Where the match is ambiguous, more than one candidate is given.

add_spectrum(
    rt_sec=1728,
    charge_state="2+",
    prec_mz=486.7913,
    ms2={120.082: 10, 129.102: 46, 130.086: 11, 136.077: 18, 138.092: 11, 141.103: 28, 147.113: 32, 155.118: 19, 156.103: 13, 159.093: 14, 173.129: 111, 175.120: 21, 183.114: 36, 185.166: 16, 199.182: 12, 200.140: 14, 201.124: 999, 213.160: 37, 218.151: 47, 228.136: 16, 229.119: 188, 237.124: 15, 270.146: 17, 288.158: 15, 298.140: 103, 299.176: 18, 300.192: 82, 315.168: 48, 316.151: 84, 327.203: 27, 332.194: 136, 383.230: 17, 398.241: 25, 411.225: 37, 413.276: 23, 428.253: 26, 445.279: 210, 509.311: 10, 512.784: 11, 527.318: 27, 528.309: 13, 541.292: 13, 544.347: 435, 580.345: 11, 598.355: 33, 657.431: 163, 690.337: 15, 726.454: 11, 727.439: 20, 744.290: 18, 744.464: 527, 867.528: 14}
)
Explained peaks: 129.102 y(1)-H2O, 130.086 y(1)-NH3, 147.113 y(1), 185.166 int(IV-CO), 200.140 y(2)-H2O, 201.124 a(2), 213.160 int(IV), 218.151 y(2), 228.136 int(LN), 229.119 b(2), 288.158 a(3), 298.140 b(3)-H2O, 300.192 int(SIV), 315.168 y(3)-NH3, 316.151 b(3), 327.203 int(VLN), 332.194 y(3), 398.241 int(VLNA), 411.225 b(4)-H2O, 413.276 int(LSIV), 428.253 y(4)-NH3, 445.279 y(4), 527.318 y(5)-NH3, 528.309 b(5), 544.347 y(5), 657.431 y(6), 726.454 y(7)-H2O, 727.439 y(7)-NH3, 744.464 y(7)
Sequence: DLSIVLNAK
Confidence: confident, 99%
Molecular formula: C43H77N11O14
Precursor mass error: +3.0 ppm
Explained intensity: 88%
Residues whose order the peaks leave open: D1-L2

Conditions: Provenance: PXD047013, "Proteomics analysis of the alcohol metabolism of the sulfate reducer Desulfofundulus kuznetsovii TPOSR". The sample derives from Desulfofundulus sp. TPOSR. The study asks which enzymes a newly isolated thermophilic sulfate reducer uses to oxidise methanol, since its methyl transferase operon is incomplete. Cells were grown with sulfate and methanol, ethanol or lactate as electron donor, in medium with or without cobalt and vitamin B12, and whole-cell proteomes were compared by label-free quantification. Conditions of this sample: strain: TPOSR (DSM 110707); genome: GCF_011393055.1; material: cells; treatment: lactate (20 mM) as electron donor; time: mid-exponential phase. Enzyme: trypsin. The spectra come from Orbitrap Exploris 480, and fragmentation was by HCD.